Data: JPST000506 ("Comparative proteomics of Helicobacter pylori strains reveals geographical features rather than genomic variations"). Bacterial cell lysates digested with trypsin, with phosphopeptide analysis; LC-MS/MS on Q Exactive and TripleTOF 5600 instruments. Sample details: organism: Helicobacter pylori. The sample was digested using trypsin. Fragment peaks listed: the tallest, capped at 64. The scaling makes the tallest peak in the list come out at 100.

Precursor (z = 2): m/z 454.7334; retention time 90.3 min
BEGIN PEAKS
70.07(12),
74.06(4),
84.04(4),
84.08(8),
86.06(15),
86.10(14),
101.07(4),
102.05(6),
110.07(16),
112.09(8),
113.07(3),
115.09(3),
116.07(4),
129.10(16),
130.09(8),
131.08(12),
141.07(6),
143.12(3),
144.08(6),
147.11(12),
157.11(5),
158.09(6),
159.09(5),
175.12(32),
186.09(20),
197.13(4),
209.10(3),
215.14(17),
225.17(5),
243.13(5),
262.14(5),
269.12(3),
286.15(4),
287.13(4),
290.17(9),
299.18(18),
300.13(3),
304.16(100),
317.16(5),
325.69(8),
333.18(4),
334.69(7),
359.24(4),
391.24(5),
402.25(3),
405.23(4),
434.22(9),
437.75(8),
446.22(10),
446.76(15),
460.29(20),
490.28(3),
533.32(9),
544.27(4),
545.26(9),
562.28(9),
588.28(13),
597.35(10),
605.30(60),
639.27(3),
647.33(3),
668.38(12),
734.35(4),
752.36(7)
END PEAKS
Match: RLGYDER
Assignment confidence: 98%
Competing matches: none
Theoretical neutral mass: 907.4512 Da
Precursor mass error: +1.2 ppm
Share of listed intensity explained: 43%
Cleavages seen: 5 of 6
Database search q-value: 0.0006
Measured neutral mass: 907.452 Da
Order taken from the database: G3-Y4
Ions assigned:
m/z 84.04: E-H2O immonium
m/z 86.10: L/I immonium
m/z 102.05: E immonium
m/z 112.09: R-NH3 immonium
m/z 157.11: y1-H2O
m/z 158.09: y1-NH3
m/z 175.12: y1
m/z 286.15: y2-H2O
m/z 287.13: y2-NH3
m/z 304.16: y2
m/z 446.22: precursor-NH3 2+
m/z 490.28: b4
m/z 588.28: b5-NH3
m/z 605.30: b5
m/z 639.27: y5
m/z 734.35: b6
m/z 752.36: y6